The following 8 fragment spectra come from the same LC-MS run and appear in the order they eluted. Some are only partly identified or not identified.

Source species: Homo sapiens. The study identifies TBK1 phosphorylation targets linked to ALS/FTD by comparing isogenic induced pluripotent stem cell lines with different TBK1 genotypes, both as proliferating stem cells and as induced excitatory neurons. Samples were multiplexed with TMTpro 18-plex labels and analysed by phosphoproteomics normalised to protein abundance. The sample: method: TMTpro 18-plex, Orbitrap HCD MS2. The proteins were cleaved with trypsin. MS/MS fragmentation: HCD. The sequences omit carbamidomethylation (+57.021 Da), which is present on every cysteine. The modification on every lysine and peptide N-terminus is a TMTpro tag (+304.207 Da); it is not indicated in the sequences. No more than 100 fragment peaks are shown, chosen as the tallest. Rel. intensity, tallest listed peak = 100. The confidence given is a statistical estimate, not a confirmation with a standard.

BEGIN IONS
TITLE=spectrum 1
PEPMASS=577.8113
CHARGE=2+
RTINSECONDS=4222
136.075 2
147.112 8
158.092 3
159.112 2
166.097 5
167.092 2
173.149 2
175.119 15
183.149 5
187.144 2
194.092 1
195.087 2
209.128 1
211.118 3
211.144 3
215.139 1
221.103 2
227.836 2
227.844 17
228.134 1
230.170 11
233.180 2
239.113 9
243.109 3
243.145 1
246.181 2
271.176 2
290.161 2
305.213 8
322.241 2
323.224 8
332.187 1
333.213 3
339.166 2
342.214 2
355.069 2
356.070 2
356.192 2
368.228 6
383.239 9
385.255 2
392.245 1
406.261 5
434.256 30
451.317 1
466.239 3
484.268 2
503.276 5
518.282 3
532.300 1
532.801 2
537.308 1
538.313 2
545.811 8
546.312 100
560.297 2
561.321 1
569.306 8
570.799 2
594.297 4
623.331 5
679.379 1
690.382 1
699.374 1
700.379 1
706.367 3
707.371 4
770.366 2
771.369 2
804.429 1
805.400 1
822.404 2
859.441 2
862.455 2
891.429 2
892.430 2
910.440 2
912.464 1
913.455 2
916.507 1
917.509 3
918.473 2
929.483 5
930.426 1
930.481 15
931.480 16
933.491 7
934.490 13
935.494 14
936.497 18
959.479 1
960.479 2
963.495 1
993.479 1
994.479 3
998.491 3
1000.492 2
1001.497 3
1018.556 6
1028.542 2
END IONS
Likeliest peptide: SSSGM(ox)PIR
Reliability: 0.90
Molecular formula: C41[13C]7H84N12[15N]2O16S
From protein: Beta-adducin (ADD2, P35612)
Residues whose order the peaks leave open: S2-G4, P6-I7
Fragment annotation: 158.092 is y1-NH3 | 175.119 is y1 | 271.176 is y2-NH3 | 305.213 is intact tag | 368.228 is y3-NH3 | 385.255 is y3 | 392.245 is b1 | 538.313 is a3 | 545.811 is p-CH4SO 2+ | 623.331 is b4 | 699.374 is y7-CH4SO | 706.367 is b5-CH4SO | 770.366 is b5 | 916.507 is b7-CH4SO

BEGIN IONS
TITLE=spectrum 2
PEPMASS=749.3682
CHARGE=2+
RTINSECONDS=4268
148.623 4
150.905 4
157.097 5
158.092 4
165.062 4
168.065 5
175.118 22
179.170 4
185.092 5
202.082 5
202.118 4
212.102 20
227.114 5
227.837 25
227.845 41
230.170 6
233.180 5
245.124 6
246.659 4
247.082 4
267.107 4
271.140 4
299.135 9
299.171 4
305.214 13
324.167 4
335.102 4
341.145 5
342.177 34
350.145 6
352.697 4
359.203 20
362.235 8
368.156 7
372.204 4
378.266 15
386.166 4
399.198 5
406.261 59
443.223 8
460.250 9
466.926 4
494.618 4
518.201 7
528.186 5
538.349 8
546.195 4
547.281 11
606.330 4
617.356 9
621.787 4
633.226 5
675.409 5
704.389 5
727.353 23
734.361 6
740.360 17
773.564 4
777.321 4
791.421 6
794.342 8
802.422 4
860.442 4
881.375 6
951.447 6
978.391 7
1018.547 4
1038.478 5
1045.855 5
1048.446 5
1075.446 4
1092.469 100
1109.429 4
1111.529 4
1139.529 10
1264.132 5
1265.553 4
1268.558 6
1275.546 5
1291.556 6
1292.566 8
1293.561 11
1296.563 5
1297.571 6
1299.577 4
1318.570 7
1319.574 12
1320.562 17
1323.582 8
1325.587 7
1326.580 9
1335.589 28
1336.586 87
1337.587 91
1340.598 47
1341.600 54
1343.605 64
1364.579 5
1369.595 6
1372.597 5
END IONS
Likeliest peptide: TPNSSCSTPSR
Reliability: 0.99
Molecular formula: C53[13C]7H101N17[15N]2O23S
From protein: Homologous recombination OB-fold protein (HROB, Q8N3J3)
Residues whose order the peaks leave open: P2-N3, P9-S10
Fragment annotation: 158.092 is y1-NH3 | 175.118 is y1 | 245.124 is y2-NH3 | 299.135 is int(PNS) | 305.214 is intact tag | 335.102 is int(SSC) | 342.177 is y3-NH3 | 359.203 is y3 | 378.266 is a1 | 386.166 is int(PNSS) | 406.261 is b1 | 443.223 is y4-NH3 | 460.250 is y4 | 546.195 is int(PNSSC) | 547.281 is y5 | 617.356 is b3 | 633.226 is int(PNSSCS) | 704.389 is b4 | 740.360 is p-H2O 2+ | 777.321 is y7-NH3 | 791.421 is b5 | 794.342 is y7 | 881.375 is y8 | 951.447 is b6 | 978.391 is y9-NH3 | 1038.478 is b7 | 1075.446 is y10-NH3 | 1092.469 is y10 | 1111.529 is a8 | 1139.529 is b8

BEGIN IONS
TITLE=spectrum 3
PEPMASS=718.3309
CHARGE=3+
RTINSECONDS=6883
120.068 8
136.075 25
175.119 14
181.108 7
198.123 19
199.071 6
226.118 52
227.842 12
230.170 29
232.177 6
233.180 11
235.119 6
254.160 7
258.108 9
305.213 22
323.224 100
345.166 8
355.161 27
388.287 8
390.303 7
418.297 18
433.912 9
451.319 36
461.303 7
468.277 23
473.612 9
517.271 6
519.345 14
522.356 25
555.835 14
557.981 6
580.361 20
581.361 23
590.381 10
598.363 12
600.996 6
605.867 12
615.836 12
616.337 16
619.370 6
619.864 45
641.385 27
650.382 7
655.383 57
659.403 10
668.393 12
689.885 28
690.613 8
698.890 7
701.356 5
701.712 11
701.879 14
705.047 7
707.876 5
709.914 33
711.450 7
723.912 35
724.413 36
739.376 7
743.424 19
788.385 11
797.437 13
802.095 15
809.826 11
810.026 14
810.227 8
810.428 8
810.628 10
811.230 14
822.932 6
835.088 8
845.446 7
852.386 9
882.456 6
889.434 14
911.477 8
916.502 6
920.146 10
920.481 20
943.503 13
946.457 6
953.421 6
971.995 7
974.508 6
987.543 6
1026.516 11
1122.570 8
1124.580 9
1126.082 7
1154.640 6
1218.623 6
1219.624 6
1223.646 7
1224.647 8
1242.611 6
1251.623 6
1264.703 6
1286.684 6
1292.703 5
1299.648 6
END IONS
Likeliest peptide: YISENCETSTM(ox)NIDR
Reliability: 0.90
Molecular formula: C81[13C]7H142N22[15N]2O34S2
From protein: Histone-lysine N-methyltransferase EHMT2 (EHMT2, Q96KQ7)
Residues whose order the peaks leave open: C6-T8, S9-M11, N12-D14
Fragment annotation: 136.075 is Y immonium | 175.119 is y1 | 305.213 is intact tag | 468.277 is b1 | 517.271 is y4 | 581.361 is b2 | 650.382 is b3-H2O | 668.393 is b3 | 701.356 is y6-CH4SO | 788.385 is y7-CH4SO | 797.437 is b4 | 852.386 is y7 | 889.434 is y8-CH4SO | 911.477 is b5

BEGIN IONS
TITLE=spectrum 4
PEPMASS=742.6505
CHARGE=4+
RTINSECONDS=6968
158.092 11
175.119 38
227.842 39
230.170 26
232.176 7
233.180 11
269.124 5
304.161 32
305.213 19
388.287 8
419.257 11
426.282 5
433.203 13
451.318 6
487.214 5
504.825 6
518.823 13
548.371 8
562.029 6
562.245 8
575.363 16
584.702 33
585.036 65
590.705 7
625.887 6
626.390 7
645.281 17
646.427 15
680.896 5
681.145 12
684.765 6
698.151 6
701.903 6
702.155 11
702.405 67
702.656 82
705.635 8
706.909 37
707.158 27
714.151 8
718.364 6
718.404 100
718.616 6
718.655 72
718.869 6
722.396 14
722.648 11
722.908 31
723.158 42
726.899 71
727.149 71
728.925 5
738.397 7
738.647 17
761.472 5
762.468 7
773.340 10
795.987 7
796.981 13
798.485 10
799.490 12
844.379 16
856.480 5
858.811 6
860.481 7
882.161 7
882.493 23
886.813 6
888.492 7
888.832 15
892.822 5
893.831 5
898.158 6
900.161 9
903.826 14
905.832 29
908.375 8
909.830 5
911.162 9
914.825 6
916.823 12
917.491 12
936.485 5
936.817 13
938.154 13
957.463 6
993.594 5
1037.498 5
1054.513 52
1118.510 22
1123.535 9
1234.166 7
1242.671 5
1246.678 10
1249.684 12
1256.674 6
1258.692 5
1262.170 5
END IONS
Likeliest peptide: NKGQLTKS(ph)PLAQM(ox)EEER
Reliability: 0.90
Molecular formula: C105[13C]21H215N28[15N]6O42PS
From protein: Septin-7 (SEPTIN7, Q16181)
Residues whose order the peaks leave open: G3-Q4, K7-S8, P9-L10, A11-M13
Fragment annotation: 158.092 is y1-NH3 | 175.119 is y1 | 304.161 is y2 | 305.213 is intact tag | 419.257 is b1 | 426.282 is b2 2+ | 433.203 is y3 | 518.823 is b4 2+ | 562.245 is y4 | 575.363 is b5 2+ | 625.887 is b6 2+ | 626.390 is b6 2+ M+1 | 645.281 is y5-CH4SO | 738.397 is p-NH3 4+ | 738.647 is p-NH3 4+ M+1 | 773.340 is y6-CH4SO | 844.379 is y7-CH4SO | 908.375 is y7 | 917.491 is y13-H3PO4 2+ | 957.463 is y13-H2O 2+ | 1054.513 is y9-CH4SO | 1118.510 is y9

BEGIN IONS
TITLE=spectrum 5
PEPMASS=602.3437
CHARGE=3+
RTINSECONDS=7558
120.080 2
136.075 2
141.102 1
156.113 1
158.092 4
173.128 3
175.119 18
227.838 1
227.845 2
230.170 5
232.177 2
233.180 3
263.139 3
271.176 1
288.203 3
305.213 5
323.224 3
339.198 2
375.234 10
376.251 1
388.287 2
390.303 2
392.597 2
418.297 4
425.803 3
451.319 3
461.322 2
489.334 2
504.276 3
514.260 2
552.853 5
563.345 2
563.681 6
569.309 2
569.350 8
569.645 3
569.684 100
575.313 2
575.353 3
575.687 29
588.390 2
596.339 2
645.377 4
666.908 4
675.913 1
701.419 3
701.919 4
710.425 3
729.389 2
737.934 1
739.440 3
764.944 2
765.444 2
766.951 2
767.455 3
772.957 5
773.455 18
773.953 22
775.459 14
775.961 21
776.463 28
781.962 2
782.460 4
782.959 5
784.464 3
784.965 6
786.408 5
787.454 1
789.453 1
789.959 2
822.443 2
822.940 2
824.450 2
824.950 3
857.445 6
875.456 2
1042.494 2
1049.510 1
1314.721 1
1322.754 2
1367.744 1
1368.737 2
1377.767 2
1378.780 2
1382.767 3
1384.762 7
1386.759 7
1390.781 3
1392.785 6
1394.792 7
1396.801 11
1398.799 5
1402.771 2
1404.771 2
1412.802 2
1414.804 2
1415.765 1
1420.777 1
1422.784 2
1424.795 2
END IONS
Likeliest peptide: LKAGGS(ph)VESLR
Reliability: 0.99
Molecular formula: C63[13C]14H136N17[15N]4O25P
From protein: SAM and SH3 domain-containing protein 1 (SASH1, O94885)
Residues whose order the peaks leave open: G4-V7
Fragment annotation: 158.092 is y1-NH3 | 175.119 is y1 | 271.176 is y2-NH3 | 288.203 is y2 | 305.213 is intact tag | 375.234 is y3 | 390.303 is a1 | 418.297 is b1 | 425.803 is b2 2+ | 461.322 is b3 2+ | 504.276 is y4 | 552.853 is b6-H3PO4 2+ | 569.684 is p-H3PO4 3+ | 596.339 is p-H2O 3+ | 645.377 is y10-H3PO4 2+ | 666.908 is b8-H3PO4 2+ | 710.425 is b9-H3PO4 2+ | 729.389 is y7-H3PO4 | 786.408 is y8-H3PO4 | 857.445 is y9-H3PO4

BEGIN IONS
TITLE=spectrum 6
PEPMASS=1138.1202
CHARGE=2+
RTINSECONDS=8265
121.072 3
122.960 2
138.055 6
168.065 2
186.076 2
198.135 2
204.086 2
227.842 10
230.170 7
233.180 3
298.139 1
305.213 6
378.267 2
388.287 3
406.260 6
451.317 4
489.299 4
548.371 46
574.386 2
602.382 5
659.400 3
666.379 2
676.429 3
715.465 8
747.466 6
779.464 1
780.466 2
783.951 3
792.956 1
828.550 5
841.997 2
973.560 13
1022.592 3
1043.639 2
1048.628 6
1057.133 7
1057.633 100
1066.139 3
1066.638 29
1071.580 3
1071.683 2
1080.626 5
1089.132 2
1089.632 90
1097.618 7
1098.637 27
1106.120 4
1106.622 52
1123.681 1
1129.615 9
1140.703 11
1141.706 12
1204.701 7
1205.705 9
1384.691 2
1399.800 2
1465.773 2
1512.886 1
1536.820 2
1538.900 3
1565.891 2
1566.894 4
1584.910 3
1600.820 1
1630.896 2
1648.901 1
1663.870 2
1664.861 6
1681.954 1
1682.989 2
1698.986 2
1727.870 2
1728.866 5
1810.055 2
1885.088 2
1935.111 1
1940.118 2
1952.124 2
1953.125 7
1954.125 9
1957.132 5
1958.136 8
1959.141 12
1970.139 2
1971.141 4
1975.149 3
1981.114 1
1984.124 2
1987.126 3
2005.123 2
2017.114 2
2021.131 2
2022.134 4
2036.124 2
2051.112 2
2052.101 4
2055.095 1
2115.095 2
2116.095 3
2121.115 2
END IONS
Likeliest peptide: TM(ox)LLLSRS(ph)PEAQPK
Reliability: 0.85
Not ruled out: TM(ox)LLLS(ph)RSPEAQPK 0.15
These differ only in where the modification sits.
Molecular formula: C84[13C]14H170N21[15N]4O31PS
From protein: Double-stranded RNA-specific adenosine deaminase (ADAR, P55265)
Residues whose order the peaks leave open: M2-L3, L5-S8, P9-E10
Fragment annotation, taking the likeliest candidate: 305.213 is intact tag | 378.267 is a1 | 406.260 is b1 | 451.317 is y1 | 489.299 is b2-CH4SO | 548.371 is y2 | 602.382 is b3-CH4SO | 659.400 is y3-NH3 | 666.379 is b3 | 676.429 is y3 | 715.465 is b4-CH4SO | 747.466 is y4 | 779.464 is b4 | 828.550 is b5-CH4SO | 973.560 is y6 | 1071.683 is b7-CH4SO | 1089.132 is p-H3PO4 2+ | 1106.120 is p-CH4SO 2+ | 1129.615 is p-NH3 2+ | 1204.701 is b8-H3PO4 | 1205.705 is b8-H3PO4 M+1 | 1663.870 is b12-CH4SO | 1727.870 is b12

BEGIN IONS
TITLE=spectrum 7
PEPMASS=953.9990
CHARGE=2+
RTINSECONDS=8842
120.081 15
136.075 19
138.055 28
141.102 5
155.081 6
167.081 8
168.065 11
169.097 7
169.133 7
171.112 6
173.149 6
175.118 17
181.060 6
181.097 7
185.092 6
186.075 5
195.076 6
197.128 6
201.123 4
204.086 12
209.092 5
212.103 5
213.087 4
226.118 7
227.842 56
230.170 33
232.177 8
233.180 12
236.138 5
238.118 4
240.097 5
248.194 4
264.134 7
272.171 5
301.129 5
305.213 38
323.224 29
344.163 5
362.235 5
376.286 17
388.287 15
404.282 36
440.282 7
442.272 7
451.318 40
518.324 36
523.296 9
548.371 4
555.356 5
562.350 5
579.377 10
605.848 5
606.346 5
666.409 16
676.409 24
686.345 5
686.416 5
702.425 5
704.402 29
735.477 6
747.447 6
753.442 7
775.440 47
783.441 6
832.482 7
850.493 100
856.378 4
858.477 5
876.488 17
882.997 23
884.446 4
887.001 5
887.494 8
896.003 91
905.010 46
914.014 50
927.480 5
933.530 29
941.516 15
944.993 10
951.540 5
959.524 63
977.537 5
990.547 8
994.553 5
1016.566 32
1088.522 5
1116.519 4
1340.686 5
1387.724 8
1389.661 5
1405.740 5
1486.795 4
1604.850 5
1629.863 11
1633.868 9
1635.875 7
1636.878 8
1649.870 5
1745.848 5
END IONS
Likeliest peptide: VNWATT(ph)PSSQK
Reliability: 0.98
Molecular formula: C69[13C]14H134N17[15N]4O27P
Residues whose order the peaks leave open: none
Fragment annotation: 305.213 is intact tag | 376.286 is a1 | 404.282 is b1 | 451.318 is y1 | 518.324 is b2 | 562.350 is y2-NH3 | 579.377 is y2 | 666.409 is y3 | 676.409 is a3 | 704.402 is b3 | 747.447 is a4 | 753.442 is y4 | 775.440 is b4 | 832.482 is y5-H2O | 850.493 is y5 | 858.477 is b5-H2O | 876.488 is b5 | 905.010 is p-H3PO4 2+ | 933.530 is y6-H3PO4 | 944.993 is p-H2O 2+ | 959.524 is b6-H3PO4 | 1389.661 is y9 | 1405.740 is y10-H3PO4

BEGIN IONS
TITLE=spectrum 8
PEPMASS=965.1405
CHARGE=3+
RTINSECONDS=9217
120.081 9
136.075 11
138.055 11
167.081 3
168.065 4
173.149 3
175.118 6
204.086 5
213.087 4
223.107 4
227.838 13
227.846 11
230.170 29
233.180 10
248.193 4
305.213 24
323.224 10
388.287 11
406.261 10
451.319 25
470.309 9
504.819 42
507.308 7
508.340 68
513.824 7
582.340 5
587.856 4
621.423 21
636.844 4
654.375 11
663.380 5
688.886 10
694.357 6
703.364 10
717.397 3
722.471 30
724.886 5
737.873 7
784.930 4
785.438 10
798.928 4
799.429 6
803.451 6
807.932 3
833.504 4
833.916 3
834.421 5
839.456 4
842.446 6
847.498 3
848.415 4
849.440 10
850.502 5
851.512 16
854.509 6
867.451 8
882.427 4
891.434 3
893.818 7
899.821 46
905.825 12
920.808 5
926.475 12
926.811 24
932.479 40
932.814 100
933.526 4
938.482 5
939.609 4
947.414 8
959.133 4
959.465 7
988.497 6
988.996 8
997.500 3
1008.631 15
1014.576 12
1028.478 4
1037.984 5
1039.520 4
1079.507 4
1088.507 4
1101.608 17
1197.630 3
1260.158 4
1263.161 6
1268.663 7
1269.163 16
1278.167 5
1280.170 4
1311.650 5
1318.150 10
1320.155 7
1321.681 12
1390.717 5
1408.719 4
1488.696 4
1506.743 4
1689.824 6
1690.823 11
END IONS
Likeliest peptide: TTKS(ph)PSDS(ph)GYSYETIGK
Reliability: 0.55
Not ruled out: TTKS(ph)PS(ph)DSGYSYETIGK 0.45
These differ only in where the modification sits.
From protein: Microtubule-associated protein 1B (MAP1B, P46821)
Fragment annotation, taking the likeliest candidate: 136.075 is Y immonium | 305.213 is intact tag | 406.261 is b1 | 451.319 is y1 | 470.309 is b3 2+ | 504.819 is b4-H3PO4 2+ | 507.308 is b2 | 508.340 is y2 | 621.423 is y3 | 636.844 is b6-H2O 2+ | 654.375 is b7-H3PO4 2+ | 694.357 is b7-H2O 2+ | 703.364 is b7 2+ | 722.471 is y4 | 737.873 is b8-H3PO4 2+ | 833.504 is y5-H2O | 851.512 is y5 | 891.434 is b11-H3PO4 2+ | 932.479 is p-H3PO4 3+ | 932.814 is p-H3PO4 3+ M+1 | 939.609 is b3 | 959.133 is p-H2O 3+ | 959.465 is p-NH3 3+ | 1008.631 is b4-H3PO4 | 1014.576 is y6 | 1101.608 is y7 | 1321.681 is y9 | 1390.717 is y10-H3PO4 | 1488.696 is y10 | 1689.824 is y13-H3PO4 | 1690.823 is y13-H3PO4 M+1